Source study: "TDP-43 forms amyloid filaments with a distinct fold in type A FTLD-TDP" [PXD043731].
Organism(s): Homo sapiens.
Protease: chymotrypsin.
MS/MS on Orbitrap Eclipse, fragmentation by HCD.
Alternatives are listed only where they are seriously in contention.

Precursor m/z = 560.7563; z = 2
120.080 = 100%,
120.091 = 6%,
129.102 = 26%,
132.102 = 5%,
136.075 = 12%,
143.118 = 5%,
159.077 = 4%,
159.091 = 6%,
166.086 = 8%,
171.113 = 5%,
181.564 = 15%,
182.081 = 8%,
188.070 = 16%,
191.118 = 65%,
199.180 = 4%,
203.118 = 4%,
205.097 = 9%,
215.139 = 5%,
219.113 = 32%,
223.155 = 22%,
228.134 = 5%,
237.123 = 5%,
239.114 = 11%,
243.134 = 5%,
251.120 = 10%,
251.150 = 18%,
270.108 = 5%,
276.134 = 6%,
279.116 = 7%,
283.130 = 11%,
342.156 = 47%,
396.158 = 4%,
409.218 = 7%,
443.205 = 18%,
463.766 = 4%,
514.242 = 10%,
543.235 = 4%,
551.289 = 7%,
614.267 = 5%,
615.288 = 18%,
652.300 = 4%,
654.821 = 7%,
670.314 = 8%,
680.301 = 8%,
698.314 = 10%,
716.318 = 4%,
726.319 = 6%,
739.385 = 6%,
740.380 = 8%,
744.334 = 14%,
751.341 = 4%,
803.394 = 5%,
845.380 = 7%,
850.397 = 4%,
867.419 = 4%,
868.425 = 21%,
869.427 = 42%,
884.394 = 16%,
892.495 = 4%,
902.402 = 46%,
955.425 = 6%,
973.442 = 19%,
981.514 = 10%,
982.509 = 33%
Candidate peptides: {"FAGTETATHW": "secure"}
Calculated monoisotopic mass: 1119.4985 Da
Share of listed intensity explained: 51%
Bonds covered: 9 of 9
Protein: Amine oxidase [flavin-containing] B (MAOB, P27338)
Protein positions: 423-432
Precursor neutral mass: 1119.498 Da
Order taken from the database: none
Explained peaks: 120.080 Imm-F, 159.077 int(GT), 159.091 Imm-W, 191.118 a2, 205.097 y1, 219.113 b2, 239.114 int(TH), 276.134 b3, 342.156 y2, 443.205 y3, 514.242 y4, 615.288 y5, 726.319 y6-H2O, 744.334 y6, 845.380 y7, 884.394 y8-H2O, 902.402 y8, 955.425 y9-H2O, 973.442 y9